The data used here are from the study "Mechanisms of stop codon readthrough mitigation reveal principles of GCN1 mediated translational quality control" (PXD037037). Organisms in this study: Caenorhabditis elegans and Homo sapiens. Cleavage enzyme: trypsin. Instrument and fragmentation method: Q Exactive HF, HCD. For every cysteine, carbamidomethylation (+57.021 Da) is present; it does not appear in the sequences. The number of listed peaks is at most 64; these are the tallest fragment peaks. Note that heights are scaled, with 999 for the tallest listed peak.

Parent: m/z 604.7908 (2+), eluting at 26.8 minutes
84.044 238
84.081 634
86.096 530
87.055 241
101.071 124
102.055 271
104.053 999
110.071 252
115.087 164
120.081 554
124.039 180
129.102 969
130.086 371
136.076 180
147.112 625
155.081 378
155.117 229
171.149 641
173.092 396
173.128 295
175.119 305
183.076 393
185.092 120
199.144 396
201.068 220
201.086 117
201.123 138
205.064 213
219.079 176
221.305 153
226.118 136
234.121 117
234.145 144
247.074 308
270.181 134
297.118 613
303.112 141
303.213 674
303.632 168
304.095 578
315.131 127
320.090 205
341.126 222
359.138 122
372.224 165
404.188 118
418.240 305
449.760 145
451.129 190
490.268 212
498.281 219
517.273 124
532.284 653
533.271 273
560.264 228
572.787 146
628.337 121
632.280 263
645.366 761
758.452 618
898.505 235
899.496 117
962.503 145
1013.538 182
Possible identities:
* MN(deam)GM(ox)LLNDRK [0.80]
What each peak is:
immonium K-NH3 84.081
immonium L/I 86.096
immonium N 87.055
immonium M 104.053
y1-H2O 129.102
y1-NH3 130.086
y1 147.112
a2 219.079
b2 247.074
y2 303.213
b3 304.095
internal-N(deam)GM(ox) 320.090
y3 418.240
b4 451.129
y4 532.284
prec-CH4SO++ 572.787
y5-NH3 628.337
y5 645.366
y6 758.452
y8-CH4SO 898.505
y8 962.503
y9-CH4SO 1013.538